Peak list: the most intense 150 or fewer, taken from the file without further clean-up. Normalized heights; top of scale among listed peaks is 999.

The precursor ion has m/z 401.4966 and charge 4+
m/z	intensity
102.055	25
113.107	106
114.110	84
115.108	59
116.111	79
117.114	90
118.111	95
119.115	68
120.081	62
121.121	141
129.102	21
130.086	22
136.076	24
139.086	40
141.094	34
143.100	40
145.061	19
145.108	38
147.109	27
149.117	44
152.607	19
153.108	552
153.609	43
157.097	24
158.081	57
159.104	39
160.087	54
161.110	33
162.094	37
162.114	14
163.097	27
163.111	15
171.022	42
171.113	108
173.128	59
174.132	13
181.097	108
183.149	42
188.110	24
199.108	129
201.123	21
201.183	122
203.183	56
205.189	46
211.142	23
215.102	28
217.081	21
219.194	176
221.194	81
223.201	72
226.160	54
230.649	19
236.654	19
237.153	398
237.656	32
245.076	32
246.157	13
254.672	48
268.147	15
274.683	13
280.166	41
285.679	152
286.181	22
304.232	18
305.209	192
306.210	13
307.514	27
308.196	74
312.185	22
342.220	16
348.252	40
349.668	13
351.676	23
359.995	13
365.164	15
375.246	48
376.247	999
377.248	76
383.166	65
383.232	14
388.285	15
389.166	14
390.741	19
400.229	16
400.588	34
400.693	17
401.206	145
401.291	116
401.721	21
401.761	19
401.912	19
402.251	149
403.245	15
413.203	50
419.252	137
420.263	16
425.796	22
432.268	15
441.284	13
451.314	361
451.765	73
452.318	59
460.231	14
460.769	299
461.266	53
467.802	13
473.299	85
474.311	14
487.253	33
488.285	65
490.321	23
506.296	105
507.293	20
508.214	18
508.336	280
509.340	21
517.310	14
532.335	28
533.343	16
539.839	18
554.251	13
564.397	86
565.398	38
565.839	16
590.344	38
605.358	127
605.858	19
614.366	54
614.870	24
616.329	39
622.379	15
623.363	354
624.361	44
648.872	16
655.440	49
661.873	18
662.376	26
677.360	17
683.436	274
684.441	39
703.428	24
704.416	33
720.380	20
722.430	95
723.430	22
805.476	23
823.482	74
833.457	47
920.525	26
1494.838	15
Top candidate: [iTRAQ8plex]-APPLPTVDGK[iTRAQ8plex], high, 99%
Molecular formula: C59[13C]14H123N17[15N]2O20; Monoisotopic mass: 1601.9602 Da; Mass error: -1.8 ppm; Bonds covered: 9 of 9; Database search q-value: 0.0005; Protein match: ATP-dependent Clp protease proteolytic subunit (PTTT1_LOCUS48121, A0A8J9X9F4); Taxon: Phaeodactylum tricornutum
Peak identities: 376.247 (b(1)); 451.314 (y(1)); 623.363 (y(3)); 460.769 (y(6)++); 508.336 (y(2)); 683.436 (b(4)); 305.209 (cleaved tag); 121.121 (tag reporter); 199.108 (int. PT); 605.358 (y(3)-H2O); 171.113 (int. PT-CO); 181.097 (int. PT-H2O); 113.107 (tag reporter); 506.296 (int. PPLPT); 722.430 (y(4)); 118.111 (tag reporter); 117.114 (tag reporter); 473.299 (b(2)); 114.110 (tag reporter); 116.111 (tag reporter); 377.248 (b(1) 13C); 308.196 (int. PPL); 823.482 (y(5)); 451.765 (y(6)-H2O++); 119.115 (tag reporter); 115.108 (tag reporter); 173.128 (int. TV-CO); 452.318 (y(1) 13C); 614.366 (y(9)++); 226.160 (y(1)++); 413.203 (int. PTVD); 655.440 (a(4)); 254.672 (y(2)++); 624.361 (y(3) 13C); 183.149 (int. PL-CO); 348.252 (a(1)); 684.441 (b(4) 13C); 704.416 (y(4)-H2O); 215.102 (int. VD); 920.525 (y(6)); 614.870 (y(9)++ 13C); 211.142 (int. PL); 723.430 (y(4) 13C); 312.185 (y(3)++); 201.123 (int. TV); 509.340 (y(2) 13C); 565.839 (y(8)++); 517.310 (y(7)++); 246.157 (y(2)-NH3++); 174.132 (int. TV-CO 13C); 306.210 (cleaved tag 13C)

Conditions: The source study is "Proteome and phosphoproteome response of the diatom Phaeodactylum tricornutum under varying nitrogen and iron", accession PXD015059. Species of origin: Phaeodactylum tricornutum. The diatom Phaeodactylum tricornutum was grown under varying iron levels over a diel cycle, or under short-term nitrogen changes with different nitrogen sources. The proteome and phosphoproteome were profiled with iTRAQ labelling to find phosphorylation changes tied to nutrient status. Recorded for this sample: material: cells. Cleaved with trypsin. Acquisition instrument: LTQ Orbitrap Velos.